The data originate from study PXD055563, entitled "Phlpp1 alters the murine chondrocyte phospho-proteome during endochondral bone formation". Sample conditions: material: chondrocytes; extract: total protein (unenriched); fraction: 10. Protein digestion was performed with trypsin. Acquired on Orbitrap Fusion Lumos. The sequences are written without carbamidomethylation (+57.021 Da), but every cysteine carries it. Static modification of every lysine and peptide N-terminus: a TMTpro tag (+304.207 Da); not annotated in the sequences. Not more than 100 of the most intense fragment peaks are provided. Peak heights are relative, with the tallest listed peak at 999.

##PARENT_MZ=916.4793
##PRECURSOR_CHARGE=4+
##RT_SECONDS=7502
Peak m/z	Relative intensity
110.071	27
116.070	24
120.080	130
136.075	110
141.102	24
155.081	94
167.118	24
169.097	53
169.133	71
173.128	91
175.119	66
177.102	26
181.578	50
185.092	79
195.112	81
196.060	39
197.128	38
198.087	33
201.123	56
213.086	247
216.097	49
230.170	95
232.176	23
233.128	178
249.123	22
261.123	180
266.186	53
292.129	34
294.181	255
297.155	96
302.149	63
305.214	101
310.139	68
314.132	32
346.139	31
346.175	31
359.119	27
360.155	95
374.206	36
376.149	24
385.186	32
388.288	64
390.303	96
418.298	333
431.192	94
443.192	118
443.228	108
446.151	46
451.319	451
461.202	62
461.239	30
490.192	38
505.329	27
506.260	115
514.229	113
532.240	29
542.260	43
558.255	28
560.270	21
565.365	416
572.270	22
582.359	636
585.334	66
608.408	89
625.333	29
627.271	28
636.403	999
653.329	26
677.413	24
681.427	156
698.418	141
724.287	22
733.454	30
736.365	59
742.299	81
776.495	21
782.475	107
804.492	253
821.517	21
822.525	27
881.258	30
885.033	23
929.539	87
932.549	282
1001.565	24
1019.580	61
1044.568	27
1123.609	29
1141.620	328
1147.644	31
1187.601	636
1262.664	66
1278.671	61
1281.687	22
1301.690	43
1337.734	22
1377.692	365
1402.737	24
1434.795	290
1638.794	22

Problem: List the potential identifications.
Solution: LFAPAQSQDDPYLSIYDPPVPDFTVMK (confidence 0.99)

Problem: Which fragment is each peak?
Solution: Imm-F 120.080, Imm-Y 136.075, int. AP-CO 141.102, int. PP-CO 167.118, int. AP 169.097, int. PV-CO 169.133, int. LS-CO 173.128, int. DP-CO 185.092, int. PP 195.112, int. PV 197.128, int. QS-H2O 198.087, int. LS 201.123, int. DP 213.086, int. QS 216.097, int. PY-CO 233.128, int. FT 249.123, int. PY 261.123, int. PPV 294.181, int. PAQ 297.155, intact tag 305.214, int. DPP 310.139, int. QDD 359.119, int. PDF 360.155, int. PYL 374.206, int. DPY 376.149, a(1) 390.303, b(1) 418.298, int. SQDD 446.151, y(1) 451.319, int. PDFT 461.202, int. PYLS 461.239, int. PPVPD 506.260, int. PDFTV 560.270, b(2) 565.365, y(2) 582.359, a(3) 608.408, int. PAQSQD 627.271, b(3) 636.403, int. PPVPDF 653.329, y(3) 681.427, b(4) 733.454, a(5) 776.495, y(4) 782.475, b(5) 804.492, y(5) 929.539, b(6) 932.549, b(7)-H2O 1001.565, b(7) 1019.580, y(6) 1044.568, y(7)-H2O 1123.609, y(7) 1141.620, b(8) 1147.644, b(9) 1262.664, y(9) 1337.734, b(10) 1377.692, y(10) 1434.795

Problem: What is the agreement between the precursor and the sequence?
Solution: Theory gives m/z 916.4792; the error is then +0.2 ppm.

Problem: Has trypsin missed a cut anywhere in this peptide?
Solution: It has none.

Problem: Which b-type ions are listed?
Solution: b1, b2, b3, b4, b5, b6, b7, b8, b9 and b10.

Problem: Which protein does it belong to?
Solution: Mannose-6-phosphate isomerase (Mpi, Q924M7), residues 323 to 349.